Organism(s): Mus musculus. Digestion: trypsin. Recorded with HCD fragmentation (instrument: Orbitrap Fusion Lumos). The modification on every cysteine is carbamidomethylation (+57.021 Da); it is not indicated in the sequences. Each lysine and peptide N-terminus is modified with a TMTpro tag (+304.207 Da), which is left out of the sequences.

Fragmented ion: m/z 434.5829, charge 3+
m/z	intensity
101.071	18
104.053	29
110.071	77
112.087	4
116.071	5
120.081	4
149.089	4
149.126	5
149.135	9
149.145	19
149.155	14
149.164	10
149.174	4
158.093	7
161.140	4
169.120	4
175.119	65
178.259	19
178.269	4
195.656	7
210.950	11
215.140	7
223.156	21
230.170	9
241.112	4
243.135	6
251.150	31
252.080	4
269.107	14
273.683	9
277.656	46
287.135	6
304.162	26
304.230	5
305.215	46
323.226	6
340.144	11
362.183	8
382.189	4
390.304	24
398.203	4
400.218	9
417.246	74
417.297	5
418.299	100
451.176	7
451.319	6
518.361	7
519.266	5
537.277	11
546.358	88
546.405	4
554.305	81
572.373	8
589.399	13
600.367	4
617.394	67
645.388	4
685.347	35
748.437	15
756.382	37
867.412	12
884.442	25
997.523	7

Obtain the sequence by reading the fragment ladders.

Neutral mass 1300.727 Da (precursor m/z 434.5829, 3+).

y ions read from the C-terminal end; the starting point is water plus a proton (19.018):
y1 175.119: +156.101 = R
y2 304.162: +129.043 = E
y3 417.246: +113.084 = L/I
y4 554.305: +137.059 = H
y5 685.347: +131.042 = M
y6 756.382: +71.035 = A
y7 884.442: +128.060 = Q
Mass difference, last y ion to MH+: 417.29 = L/I with the terminal +304.21

From a start of one proton (1.007), the b ions read from the N-terminal end:
b1 418.299: +417.292 = L/I with the terminal +304.21
b2 546.358: +128.059 = Q
b3 617.394: +71.036 = A
b4 748.437: +131.043 = M

The match is LQAMHLER (calculated mass 1300.725 Da). These steps cannot tell L from I.

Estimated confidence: very strong
Ions assigned: 175.119 y1 +R, 304.162 y2 +E, 417.246 y3 +L, 554.305 y4 +H, 277.656 y4(2+), 685.347 y5 +M, 756.382 y6 +A, 884.442 y7 +Q, 418.299 b1 +L, 546.358 b2 +Q, 617.394 b3 +A, 748.437 b4 +M, 158.093 y1-17, 287.135 y2-17, 400.218 y3-17, 537.277 y4-17, 867.412 y7-17, 600.367 b3-17, 390.304 a1, 518.361 a2, 589.399 a3, 215.140 int. LE-28, 223.156 int. HL-28, 241.112 int. MH-28, 243.135 int. LE, 251.150 int. HL, 269.107 int. MH, 340.144 int. AMH, 382.189 int. MHL, 101.071 immonium Q, 104.053 immonium M, 110.071 immonium H, 112.087 immonium R-17, 305.215 cleaved tag